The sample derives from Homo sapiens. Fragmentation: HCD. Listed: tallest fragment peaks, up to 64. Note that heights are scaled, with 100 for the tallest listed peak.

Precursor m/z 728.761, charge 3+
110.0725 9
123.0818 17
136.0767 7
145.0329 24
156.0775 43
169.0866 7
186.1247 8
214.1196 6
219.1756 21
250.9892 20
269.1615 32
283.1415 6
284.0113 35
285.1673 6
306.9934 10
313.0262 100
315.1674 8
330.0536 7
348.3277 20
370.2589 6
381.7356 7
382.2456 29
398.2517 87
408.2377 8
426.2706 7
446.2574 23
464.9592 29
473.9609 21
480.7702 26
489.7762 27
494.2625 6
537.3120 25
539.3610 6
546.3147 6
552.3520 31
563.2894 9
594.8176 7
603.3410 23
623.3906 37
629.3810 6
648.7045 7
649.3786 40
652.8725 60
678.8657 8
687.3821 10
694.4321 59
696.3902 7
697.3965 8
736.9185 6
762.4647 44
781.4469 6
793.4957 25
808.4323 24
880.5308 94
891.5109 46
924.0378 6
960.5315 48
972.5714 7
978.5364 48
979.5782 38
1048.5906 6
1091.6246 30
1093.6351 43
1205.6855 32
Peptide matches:
1. RQLPPGLESLNVSVAAGILLH, very high
Modified residues: none
Elemental formula: C98H166N28O28
Calculated mass: 2183.2426 Da
From protein: rRNA methyltransferase 1, mitochondrial (MRM1, Q6IN84)
Residues: 281-301
Residues whose order the peaks leave open: R1-Q2, P4-G6, G17-I18
Peak labels:
110.0725 9 H immonium
123.0818 17 unknown
136.0767 7 unknown
145.0329 24 unknown
156.0775 43 y1
169.0866 7 unknown
186.1247 8 int. NV-CO
214.1196 6 int. NV
219.1756 21 unknown
250.9892 20 unknown
269.1615 32 y2
283.1415 6 unknown
284.0113 35 unknown
285.1673 6 b2
306.9934 10 unknown
313.0262 100 unknown
315.1674 8 int. SLN
330.0536 7 unknown
348.3277 20 unknown
370.2589 6 a3
381.7356 7 b7++
382.2456 29 y3
398.2517 87 b3
408.2377 8 unknown
426.2706 7 unknown
446.2574 23 b8++
464.9592 29 unknown
473.9609 21 unknown
480.7702 26 b9-H2O++
489.7762 27 b9++
494.2625 6 int. PPGLE
537.3120 25 b10-H2O++
539.3610 6 unknown
546.3147 6 b10++
552.3520 31 y5
563.2894 9 unknown
594.8176 7 b11-NH3++
603.3410 23 b11++
623.3906 37 y6
629.3810 6 unknown
648.7045 7 unknown
649.3786 40 b6
652.8725 60 b12++
678.8657 8 unknown
687.3821 10 b13-H2O++
694.4321 59 y7
696.3902 7 b13++
697.3965 8 unknown
736.9185 6 b14-H2O++
762.4647 44 b7
781.4469 6 b15++
793.4957 25 y8
808.4323 24 unknown
880.5308 94 y9
891.5109 46 b8
924.0378 6 unknown
960.5315 48 b9-H2O
972.5714 7 unknown
978.5364 48 b9
979.5782 38 unknown
1048.5906 6 unknown
1091.6246 30 b10
1093.6351 43 y11
1205.6855 32 unknown